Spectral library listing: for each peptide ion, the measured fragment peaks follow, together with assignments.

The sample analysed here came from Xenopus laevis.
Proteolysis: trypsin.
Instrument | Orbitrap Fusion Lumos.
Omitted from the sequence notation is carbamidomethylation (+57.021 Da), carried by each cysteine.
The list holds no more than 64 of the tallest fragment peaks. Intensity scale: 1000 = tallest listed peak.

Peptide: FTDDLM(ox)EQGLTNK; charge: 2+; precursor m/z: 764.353
mz=102.054 | intensity=99 | annotation=imm(E)
mz=120.081 | intensity=1000 | annotation=imm(F)
mz=127.051 | intensity=125
mz=129.102 | intensity=408 | annotation=y1-H2O
mz=130.086 | intensity=137 | annotation=y1-NH3
mz=134.218 | intensity=152
mz=136.075 | intensity=581
mz=141.372 | intensity=139
mz=147.113 | intensity=211 | annotation=y1
mz=176.107 | intensity=431
mz=180.264 | intensity=144
mz=180.724 | intensity=143
mz=221.128 | intensity=754 | annotation=a2
mz=226.119 | intensity=192
mz=228.933 | intensity=152
mz=246.538 | intensity=180
mz=249.123 | intensity=527 | annotation=b2
mz=261.156 | intensity=394 | annotation=y2
mz=313.145 | intensity=193
mz=332.109 | intensity=361 | annotation=TDD internal
mz=362.205 | intensity=510 | annotation=y3
mz=466.859 | intensity=214
mz=479.174 | intensity=299 | annotation=b4
mz=532.303 | intensity=353 | annotation=y5
mz=756.308 | intensity=186
mz=789.409 | intensity=483 | annotation=y7
mz=872.441 | intensity=243 | annotation=y8-CH4SO
mz=936.439 | intensity=423 | annotation=y8
mz=937.455 | intensity=269
mz=1164.526 | intensity=302
mz=1215.594 | intensity=302
mz=1216.612 | intensity=192
mz=1279.577 | intensity=463 | annotation=y11
How sure: very high

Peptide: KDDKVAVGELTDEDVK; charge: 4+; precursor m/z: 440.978
mz=102.055 | intensity=145 | annotation=imm(E)
mz=102.091 | intensity=138
mz=106.867 | intensity=77
mz=109.243 | intensity=81
mz=113.070 | intensity=97
mz=120.081 | intensity=340
mz=129.102 | intensity=711 | annotation=y1-H2O
mz=130.086 | intensity=245 | annotation=y1-NH3
mz=133.221 | intensity=107
mz=133.599 | intensity=99
mz=134.852 | intensity=103
mz=136.075 | intensity=283
mz=136.318 | intensity=93
mz=143.118 | intensity=263
mz=147.113 | intensity=425 | annotation=y1
mz=157.134 | intensity=176
mz=171.113 | intensity=176
mz=178.294 | intensity=289
mz=185.126 | intensity=133
mz=185.165 | intensity=413
mz=201.123 | intensity=1000
mz=217.080 | intensity=130
mz=223.170 | intensity=288
mz=229.118 | intensity=151
mz=246.181 | intensity=686 | annotation=y2
mz=249.797 | intensity=120
mz=250.928 | intensity=129
mz=291.045 | intensity=175
mz=299.006 | intensity=223
mz=359.158 | intensity=141 | annotation=b3
mz=360.105 | intensity=216 | annotation=DED internal
mz=361.208 | intensity=147 | annotation=y3
mz=374.240 | intensity=214
mz=471.751 | intensity=217 | annotation=b9²⁺
mz=472.245 | intensity=220 | annotation=y4-H2O
mz=476.255 | intensity=137
mz=490.254 | intensity=295 | annotation=y4
mz=533.753 | intensity=157
mz=605.282 | intensity=984 | annotation=y5
mz=606.301 | intensity=206
mz=619.310 | intensity=162
mz=633.886 | intensity=132
mz=652.327 | intensity=481
mz=669.305 | intensity=328
mz=696.363 | intensity=230
mz=706.323 | intensity=228 | annotation=y6
mz=727.606 | intensity=143
mz=843.420 | intensity=220
How sure: very high

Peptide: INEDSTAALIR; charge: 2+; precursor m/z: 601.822
mz=101.071 | intensity=60
mz=112.086 | intensity=81 | annotation=imm(R-NH3)
mz=113.787 | intensity=51
mz=113.805 | intensity=44
mz=120.080 | intensity=67
mz=124.670 | intensity=43
mz=128.615 | intensity=46
mz=129.065 | intensity=55
mz=129.101 | intensity=231
mz=130.086 | intensity=58
mz=131.117 | intensity=56
mz=135.044 | intensity=46
mz=136.075 | intensity=176
mz=136.907 | intensity=49
mz=139.695 | intensity=53
mz=147.112 | intensity=213
mz=155.116 | intensity=70
mz=175.118 | intensity=367 | annotation=y1
mz=178.295 | intensity=135
mz=183.111 | intensity=162
mz=187.142 | intensity=291
mz=199.069 | intensity=86
mz=200.138 | intensity=198 | annotation=a2
mz=211.105 | intensity=230 | annotation=b2-NH3
mz=216.096 | intensity=88 | annotation=NE-CO internal
mz=218.148 | intensity=223
mz=226.081 | intensity=74 | annotation=NE-H2O internal
mz=228.133 | intensity=604 | annotation=b2
mz=244.092 | intensity=275 | annotation=NE internal
mz=288.201 | intensity=91 | annotation=y2
mz=293.115 | intensity=86
mz=313.153 | intensity=98
mz=357.174 | intensity=137 | annotation=b3
mz=401.287 | intensity=139 | annotation=y3
mz=444.133 | intensity=76
mz=455.173 | intensity=108 | annotation=b4-NH3
mz=455.238 | intensity=280
mz=472.319 | intensity=191 | annotation=y4
mz=517.305 | intensity=118
mz=535.385 | intensity=65
mz=543.358 | intensity=370 | annotation=y5
mz=592.789 | intensity=259
mz=644.403 | intensity=423 | annotation=y6
mz=731.435 | intensity=640 | annotation=y7
mz=758.447 | intensity=95
mz=828.445 | intensity=95 | annotation=y8-H2O
mz=846.458 | intensity=664 | annotation=y8
mz=957.490 | intensity=113 | annotation=y9-H2O
mz=975.500 | intensity=1000 | annotation=y9
mz=1058.698 | intensity=73
mz=1089.541 | intensity=561 | annotation=y10
mz=1100.525 | intensity=79
How sure: very high

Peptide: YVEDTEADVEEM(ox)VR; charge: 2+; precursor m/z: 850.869
mz=100.047 | intensity=44
mz=118.403 | intensity=47
mz=120.674 | intensity=43
mz=126.762 | intensity=49
mz=129.102 | intensity=57
mz=136.066 | intensity=56
mz=136.076 | intensity=550 | annotation=imm(Y)
mz=175.118 | intensity=123 | annotation=y1
mz=178.294 | intensity=192
mz=235.144 | intensity=1000 | annotation=a2
mz=263.139 | intensity=399 | annotation=b2
mz=328.117 | intensity=93
mz=550.261 | intensity=102 | annotation=y4
mz=679.308 | intensity=257 | annotation=y5
mz=725.325 | intensity=97
mz=778.376 | intensity=147 | annotation=y6
mz=829.404 | intensity=109 | annotation=y7-CH4SO
mz=867.253 | intensity=94
mz=893.404 | intensity=228 | annotation=y7
mz=898.095 | intensity=64
mz=900.441 | intensity=281 | annotation=y8-CH4SO
mz=964.442 | intensity=248 | annotation=y8
mz=1093.476 | intensity=164 | annotation=y9
mz=1130.514 | intensity=134
mz=1194.507 | intensity=130 | annotation=y10
mz=1245.552 | intensity=103 | annotation=y11-CH4SO
mz=1309.540 | intensity=144 | annotation=y11
mz=1374.597 | intensity=207 | annotation=y12-CH4SO
mz=1375.622 | intensity=122
mz=1438.596 | intensity=181 | annotation=y12
How sure: very high

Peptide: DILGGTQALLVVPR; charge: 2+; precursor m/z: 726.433
mz=120.080 | intensity=74
mz=129.102 | intensity=71
mz=136.075 | intensity=48
mz=141.561 | intensity=38
mz=147.113 | intensity=53
mz=171.113 | intensity=63 | annotation=LG internal
mz=175.118 | intensity=140 | annotation=y1
mz=201.123 | intensity=1000 | annotation=a2
mz=210.026 | intensity=82
mz=226.968 | intensity=45
mz=228.135 | intensity=66 | annotation=LGG internal
mz=229.118 | intensity=938 | annotation=b2
mz=255.145 | intensity=102 | annotation=y2-NH3
mz=260.943 | intensity=50
mz=272.172 | intensity=643 | annotation=y2
mz=299.063 | intensity=68
mz=311.167 | intensity=69
mz=328.256 | intensity=54
mz=342.199 | intensity=79 | annotation=b3
mz=359.026 | intensity=54
mz=371.189 | intensity=78
mz=371.240 | intensity=582 | annotation=y3
mz=381.719 | intensity=58
mz=470.309 | intensity=332 | annotation=y4
mz=583.392 | intensity=366 | annotation=y5
mz=603.374 | intensity=97 | annotation=y12-H2O²⁺
mz=623.346 | intensity=60
mz=666.372 | intensity=55
mz=696.475 | intensity=345 | annotation=y6
mz=738.366 | intensity=80
mz=767.511 | intensity=447 | annotation=y7
mz=878.547 | intensity=72 | annotation=y8-NH3
mz=895.571 | intensity=323 | annotation=y8
mz=996.611 | intensity=175 | annotation=y9
mz=1053.640 | intensity=317 | annotation=y10
mz=1092.655 | intensity=134 | annotation=y11-H2O
mz=1110.661 | intensity=1000 | annotation=y11
mz=1223.741 | intensity=225 | annotation=y12
How sure: very high

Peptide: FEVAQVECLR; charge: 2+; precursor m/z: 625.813
mz=101.071 | intensity=202 | annotation=imm(Q)
mz=119.556 | intensity=88
mz=120.081 | intensity=456 | annotation=imm(F)
mz=129.102 | intensity=364
mz=136.076 | intensity=300
mz=137.775 | intensity=95
mz=143.117 | intensity=163 | annotation=VA-CO internal
mz=167.055 | intensity=163
mz=167.251 | intensity=133
mz=171.113 | intensity=127 | annotation=VA internal
mz=175.118 | intensity=177 | annotation=y1
mz=178.292 | intensity=157
mz=178.484 | intensity=107
mz=187.144 | intensity=161
mz=190.665 | intensity=108
mz=201.124 | intensity=139
mz=225.042 | intensity=230
mz=239.095 | intensity=615
mz=240.095 | intensity=232
mz=249.123 | intensity=749 | annotation=a2
mz=250.118 | intensity=346
mz=254.145 | intensity=139
mz=277.118 | intensity=1000 | annotation=b2
mz=278.116 | intensity=280
mz=294.950 | intensity=177
mz=296.103 | intensity=168
mz=313.114 | intensity=154
mz=365.144 | intensity=144
mz=376.187 | intensity=222 | annotation=b3
mz=448.232 | intensity=153 | annotation=y3
mz=577.277 | intensity=269 | annotation=y4
mz=676.345 | intensity=528 | annotation=y5
mz=804.399 | intensity=450 | annotation=y6
mz=875.439 | intensity=647 | annotation=y7
mz=876.453 | intensity=247
mz=974.507 | intensity=542 | annotation=y8
mz=1233.391 | intensity=197
How sure: very high